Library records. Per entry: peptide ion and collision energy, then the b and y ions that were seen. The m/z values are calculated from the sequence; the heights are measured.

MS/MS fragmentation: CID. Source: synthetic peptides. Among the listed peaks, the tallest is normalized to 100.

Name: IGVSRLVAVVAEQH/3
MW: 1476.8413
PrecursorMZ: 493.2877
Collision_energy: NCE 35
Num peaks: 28
156.077 6 y1
242.611 8 y4^2
257.161 2 b5^2
284.135 8 y2
313.703 5 b6^2
341.680 7 y6^2
357.213 3 b4
363.237 100 b7^2
377.198 55 y7^2
413.178 56 y3
426.732 2 y8^2
448.290 23 b9^2
483.274 1 y9^2
484.215 94 y4
497.824 25 b10^2
513.314 2 b5
533.343 41 b11^2
561.325 1 y10^2
583.283 6 y5
604.841 14 y11^2
626.398 8 b6
654.375 18 y12^2
661.893 29 b13^2
682.352 3 y6
725.467 97 b7
753.389 22 y7
895.572 9 b9
994.641 3 b10

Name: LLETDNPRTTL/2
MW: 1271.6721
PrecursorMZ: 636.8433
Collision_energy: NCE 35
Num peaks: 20
227.175 8 b2
356.218 5 b3
457.266 4 b4
470.248 3 b8^2
490.298 3 y4
520.772 2 b9^2
523.759 10 y9^2
571.296 100 b10^2
572.293 7 b5
580.301 8 y10^2
587.351 26 y5
686.336 6 b6
701.394 16 y6
783.388 1 b7
816.421 9 y7
917.469 22 y8
939.489 3 b8
1040.537 2 b9
1046.511 25 y9
1141.585 8 b10

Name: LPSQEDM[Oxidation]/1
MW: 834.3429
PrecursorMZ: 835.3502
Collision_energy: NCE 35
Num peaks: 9
281.080 4 y2
298.176 2 b3
410.123 1 y3
426.235 14 b4
538.181 11 y4
555.277 38 b5
625.213 11 y5
670.304 100 b6
722.266 31 y6

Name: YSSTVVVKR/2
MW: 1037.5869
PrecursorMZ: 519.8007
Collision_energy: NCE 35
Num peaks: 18
175.119 10 y1
251.103 12 b2
300.713 3 y5^2
303.214 11 y2
351.237 4 y6^2
394.753 51 y7^2
402.282 22 y3
438.269 26 y8^2
439.182 10 b4
501.351 100 y4
538.251 3 b5
600.419 29 y5
637.319 2 b6
701.467 22 y6
736.388 2 b7
788.499 34 y7
864.483 1 b8
875.531 8 y8